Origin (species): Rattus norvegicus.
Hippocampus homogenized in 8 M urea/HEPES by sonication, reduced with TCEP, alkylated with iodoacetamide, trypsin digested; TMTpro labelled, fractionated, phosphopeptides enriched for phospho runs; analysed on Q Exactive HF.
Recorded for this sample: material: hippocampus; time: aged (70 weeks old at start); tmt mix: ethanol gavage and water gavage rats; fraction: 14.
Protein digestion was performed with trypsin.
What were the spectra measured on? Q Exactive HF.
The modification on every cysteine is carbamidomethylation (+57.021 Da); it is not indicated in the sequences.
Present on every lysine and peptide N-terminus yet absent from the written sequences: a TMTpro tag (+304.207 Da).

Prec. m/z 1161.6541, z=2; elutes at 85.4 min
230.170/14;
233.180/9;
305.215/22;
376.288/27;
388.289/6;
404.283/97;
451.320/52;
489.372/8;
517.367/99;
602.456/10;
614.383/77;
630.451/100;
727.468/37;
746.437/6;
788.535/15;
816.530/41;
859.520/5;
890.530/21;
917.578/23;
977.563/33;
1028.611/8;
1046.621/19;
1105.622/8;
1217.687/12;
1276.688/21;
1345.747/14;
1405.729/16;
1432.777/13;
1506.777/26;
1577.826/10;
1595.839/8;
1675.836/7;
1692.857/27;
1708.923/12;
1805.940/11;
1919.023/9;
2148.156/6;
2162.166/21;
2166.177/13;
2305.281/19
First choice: VIIWTENGQSYIYK
How sure: 99%
Mods: only the fixed ones
Calculated mass: 2321.2917 Da
Backbone bonds with an ion: 12 of 13
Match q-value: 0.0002
Taxon: Rattus norvegicus
Observed mass: 2321.294 Da
Identified fragments:
  451.320 y1
  614.383 y2
  727.468 y3
  890.530 y4
  977.563 y5
  1105.622 y6
  1276.688 y8
  1405.729 y9
  1506.777 y10
  1692.857 y11
  1805.940 y12
  1919.023 y13
  404.283 b1
  517.367 b2
  630.451 b3
  816.530 b4
  917.578 b5
  1046.621 b6
  1217.687 b8
  1345.747 b9
  1432.777 b10
  1595.839 b11
  1708.923 b12
  1675.836 y11-NH3
  1028.611 b6-H2O
  1577.826 b11-H2O
  376.288 a1
  489.372 a2
  602.456 a3
  788.535 a4
  305.215 tag ion